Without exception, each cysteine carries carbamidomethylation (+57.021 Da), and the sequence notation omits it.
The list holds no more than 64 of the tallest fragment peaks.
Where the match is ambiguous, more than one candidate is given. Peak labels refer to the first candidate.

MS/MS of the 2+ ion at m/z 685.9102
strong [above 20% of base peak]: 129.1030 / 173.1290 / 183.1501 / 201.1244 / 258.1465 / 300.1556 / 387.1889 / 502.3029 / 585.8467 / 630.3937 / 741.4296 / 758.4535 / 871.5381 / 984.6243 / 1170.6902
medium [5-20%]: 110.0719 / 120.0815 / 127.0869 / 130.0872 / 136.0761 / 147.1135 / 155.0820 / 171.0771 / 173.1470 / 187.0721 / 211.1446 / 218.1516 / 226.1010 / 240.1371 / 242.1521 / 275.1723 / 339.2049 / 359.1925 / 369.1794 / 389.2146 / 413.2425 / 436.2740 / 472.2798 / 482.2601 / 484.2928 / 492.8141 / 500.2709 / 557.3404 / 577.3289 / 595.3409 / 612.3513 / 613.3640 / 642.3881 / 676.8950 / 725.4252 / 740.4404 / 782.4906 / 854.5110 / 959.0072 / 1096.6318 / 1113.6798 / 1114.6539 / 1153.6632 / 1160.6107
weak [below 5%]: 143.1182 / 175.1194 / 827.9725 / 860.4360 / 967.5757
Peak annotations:
- y1, 147.1135
- y2, 218.1516
- y3, 275.1723
- y4, 389.2146
- y5, 502.3029
- y6, 630.3937
- y7, 758.4535
- y8, 871.5381
- y8^2, 436.2740
- y9, 984.6243
- y9^2, 492.8141
- y10, 1113.6798
- y10^2, 557.3404
- y11, 1170.6902
- y11^2, 585.8467
- y12^2, 642.3881
- b2, 201.1244
- b3, 258.1465
- b4, 387.1889
- b5, 500.2709
- b6, 613.3640
- b10, 1096.6318
- b11, 1153.6632
- b11^2, 577.3289
- y1-18, 129.1030
- y1-17, 130.0872
- y7-17, 741.4296
- y8-17, 854.5110
- y9-17^2, 484.2928
- b3-18, 240.1371
- b4-18, 369.1794
- b5-18, 482.2601
- b6-18, 595.3409
- a2, 173.1290
- a4, 359.1925
- a5, 472.2798
- parent-18^2, 676.8950
- int. GE, 187.0721
- int. IQ, 242.1521
- int. LGE, 300.1556
- int. LGEL, 413.2425
Best candidate: SLGELIQKLNGAK (confidence 99%)
Elemental formula: C60H107N17O19; Monoisotopic mass: 1369.7929 Da; Intensity explained: 82%; Backbone bonds with an ion: 12 of 12; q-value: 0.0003; From protein: Triosephosphate isomerase (TPI1, A0A6J0UKQ9); Position in protein: 20-32; Protein's organism: Pogona vitticeps; Neutral mass: 1369.806 Da; Stretches of unproven order: none

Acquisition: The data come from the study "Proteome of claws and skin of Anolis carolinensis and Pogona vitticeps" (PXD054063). Species listed for the study: Anolis carolinensis and Pogona vitticeps. Recorded for this sample: material: back skin. The digest was prepared with trypsin. Which instrument and fragmentation? Orbitrap Exploris 480 and HCD.